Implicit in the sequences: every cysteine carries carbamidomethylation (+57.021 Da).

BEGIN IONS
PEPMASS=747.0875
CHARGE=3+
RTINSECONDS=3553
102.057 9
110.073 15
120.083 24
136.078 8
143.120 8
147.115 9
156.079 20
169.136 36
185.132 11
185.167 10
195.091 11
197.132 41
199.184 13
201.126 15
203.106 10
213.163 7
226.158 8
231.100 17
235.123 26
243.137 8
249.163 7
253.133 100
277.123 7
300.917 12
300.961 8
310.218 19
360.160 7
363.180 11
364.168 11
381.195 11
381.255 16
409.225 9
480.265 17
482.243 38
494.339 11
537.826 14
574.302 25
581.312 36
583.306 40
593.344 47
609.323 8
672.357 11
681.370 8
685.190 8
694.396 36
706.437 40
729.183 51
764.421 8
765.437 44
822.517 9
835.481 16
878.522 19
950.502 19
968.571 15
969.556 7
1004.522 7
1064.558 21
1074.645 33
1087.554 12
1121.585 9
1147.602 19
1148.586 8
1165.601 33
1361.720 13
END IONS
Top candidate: HGTIALIEDNTPVIALVTQPH
ID confidence: secure
Other candidates: nothing close
PTMs: none
Elemental formula: C100H163N27O31
Matched intensity: 78%
Bonds covered: 17 of 20
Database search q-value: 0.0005
Neutral mass: 2238.241 Da
Order not fixed by the main ion series: H1-G2, T3-I4, P12-V13
Interpreted peaks:
m/z 102.057: imm(E)
m/z 110.073: imm(H)
m/z 156.079: y1
m/z 169.136: internal PV-CO
m/z 185.132: internal IA
m/z 185.167: internal VI-CO
m/z 195.091: b2
m/z 197.132: internal PV
m/z 201.126: internal VT
m/z 213.163: internal VI
m/z 235.123: y2-H2O
m/z 243.137: internal IE
m/z 253.133: y2
m/z 310.218: internal PVI
m/z 363.180: y3-H2O
m/z 364.168: y3-NH3
m/z 381.195: y3
m/z 381.255: internal PVIA
m/z 409.225: b4
m/z 480.265: b5
m/z 482.243: y4
m/z 494.339: internal PVIAL
m/z 537.826: y10²⁺
m/z 574.302: b11-H2O²⁺
m/z 581.312: y5
m/z 583.306: b11²⁺
m/z 593.344: b6
m/z 672.357: b13-H2O²⁺
m/z 681.370: b13²⁺
m/z 694.396: y6
m/z 706.437: b7
m/z 764.421: b15-H2O²⁺
m/z 765.437: y7
m/z 835.481: b8
m/z 878.522: y8
m/z 950.502: b9
m/z 1064.558: b10
m/z 1074.645: y10
m/z 1147.602: b11-H2O
m/z 1148.586: b11-NH3
m/z 1165.601: b11
m/z 1361.720: b13

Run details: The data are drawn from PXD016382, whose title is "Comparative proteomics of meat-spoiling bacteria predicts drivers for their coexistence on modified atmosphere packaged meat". Proteolysis was carried out with trypsin. Instrument: Q Exactive HF-X; fragmentation: HCD.